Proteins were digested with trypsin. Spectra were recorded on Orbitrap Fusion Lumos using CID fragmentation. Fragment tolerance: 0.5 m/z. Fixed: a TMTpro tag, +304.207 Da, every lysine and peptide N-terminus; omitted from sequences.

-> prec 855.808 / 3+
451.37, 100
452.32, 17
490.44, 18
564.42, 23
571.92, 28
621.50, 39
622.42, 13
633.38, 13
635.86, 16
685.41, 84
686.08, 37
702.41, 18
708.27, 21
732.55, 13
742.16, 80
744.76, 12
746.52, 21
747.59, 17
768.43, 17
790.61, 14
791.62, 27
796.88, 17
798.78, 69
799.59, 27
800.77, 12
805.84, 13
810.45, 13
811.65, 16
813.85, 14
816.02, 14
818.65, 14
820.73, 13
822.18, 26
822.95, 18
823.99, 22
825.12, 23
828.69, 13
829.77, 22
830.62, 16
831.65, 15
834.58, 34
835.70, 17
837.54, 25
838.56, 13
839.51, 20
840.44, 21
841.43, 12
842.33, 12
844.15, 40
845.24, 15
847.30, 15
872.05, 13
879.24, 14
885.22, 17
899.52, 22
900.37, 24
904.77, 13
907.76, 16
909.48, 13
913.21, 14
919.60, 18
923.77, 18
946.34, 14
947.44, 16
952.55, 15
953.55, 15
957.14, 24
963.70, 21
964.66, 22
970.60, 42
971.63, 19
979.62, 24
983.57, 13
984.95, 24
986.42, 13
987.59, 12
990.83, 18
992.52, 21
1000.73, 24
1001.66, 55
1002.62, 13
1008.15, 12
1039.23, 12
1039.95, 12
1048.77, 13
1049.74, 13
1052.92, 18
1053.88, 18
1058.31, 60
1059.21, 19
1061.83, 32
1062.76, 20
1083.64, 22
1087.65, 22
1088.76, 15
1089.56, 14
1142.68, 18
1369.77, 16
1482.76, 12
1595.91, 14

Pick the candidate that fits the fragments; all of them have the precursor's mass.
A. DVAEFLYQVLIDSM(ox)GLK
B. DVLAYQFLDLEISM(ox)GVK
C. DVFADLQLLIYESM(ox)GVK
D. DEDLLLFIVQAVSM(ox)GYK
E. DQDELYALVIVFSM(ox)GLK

DVAEFLYQVLIDSM(ox)GLK, candidate A. Count the b and y ions that match: 12 for A, 5 for B, 5 for C, 4 for D and 7 for E.

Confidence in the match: confident
Peak annotations:
451.37: y1
452.32: y1 isotope
564.42: y2
621.50: y3
622.42: y3 isotope
635.86: b8^2
685.41: b9^2
742.16: b10^2
768.43: y4
798.78: b11^2
837.54: y5-H2O
899.52: b13^2
952.55: y6-H2O
970.60: y6
971.63: y6 isotope
979.62: b6
1001.66: b15^2
1058.31: b16^2
1083.64: y7
1142.68: b7
1369.77: b9
1595.91: b11